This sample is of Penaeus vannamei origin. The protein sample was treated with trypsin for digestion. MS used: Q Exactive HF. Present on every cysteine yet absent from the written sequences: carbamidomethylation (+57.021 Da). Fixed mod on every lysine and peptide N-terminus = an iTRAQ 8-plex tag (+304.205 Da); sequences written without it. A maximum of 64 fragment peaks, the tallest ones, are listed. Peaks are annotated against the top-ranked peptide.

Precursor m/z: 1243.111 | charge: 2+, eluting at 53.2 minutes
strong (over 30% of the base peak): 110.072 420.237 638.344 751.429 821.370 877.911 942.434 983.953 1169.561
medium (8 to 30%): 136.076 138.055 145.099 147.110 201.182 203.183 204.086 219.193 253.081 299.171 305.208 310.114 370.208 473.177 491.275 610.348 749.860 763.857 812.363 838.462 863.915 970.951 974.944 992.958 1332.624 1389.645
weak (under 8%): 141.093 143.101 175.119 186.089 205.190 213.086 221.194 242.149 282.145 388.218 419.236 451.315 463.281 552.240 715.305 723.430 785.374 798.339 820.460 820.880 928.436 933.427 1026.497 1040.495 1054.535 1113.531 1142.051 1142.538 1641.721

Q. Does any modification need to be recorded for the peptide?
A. Modifications to report: none.

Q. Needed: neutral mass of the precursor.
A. 2484.207 Da = 2 × (m/z − 1.00728).

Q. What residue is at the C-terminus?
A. Alanine (A).

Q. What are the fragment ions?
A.
821.37 b12^2+
420.24 b1
983.95 b15-18^2+
942.43 b14^2+
638.34 b3
877.91 b13^2+
751.43 b4
1169.56 b8
110.07 immonium H
491.28 b2
992.96 b15^2+
1389.65 b10
136.08 immonium Y
763.86 b11^2+
610.35 a3
299.17 internal IQG
1332.62 b9
838.46 b5
812.36 b12-18^2+
370.21 y4-18
473.18 internal DYGH
310.11 internal GHD
1054.54 b7
1040.50 b16-18^2+
933.43 b14-18^2+
1113.53 b17^2+
723.43 a4
186.09 internal QG
242.15 y3-18
463.28 a2
1641.72 b12
388.22 y4

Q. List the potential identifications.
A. DAFISSEDYGHDLETIQGLA
Reliability: very high, 99%

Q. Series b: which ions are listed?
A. b1, b2, b3, b4, b5, b7, b8, b9, b10, b11, b12, b13, b14, b15 and b17.

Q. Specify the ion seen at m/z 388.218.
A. The peak at m/z 388.218 is assigned to y4, which represents the last 4 residues (QGLA), charge 1+.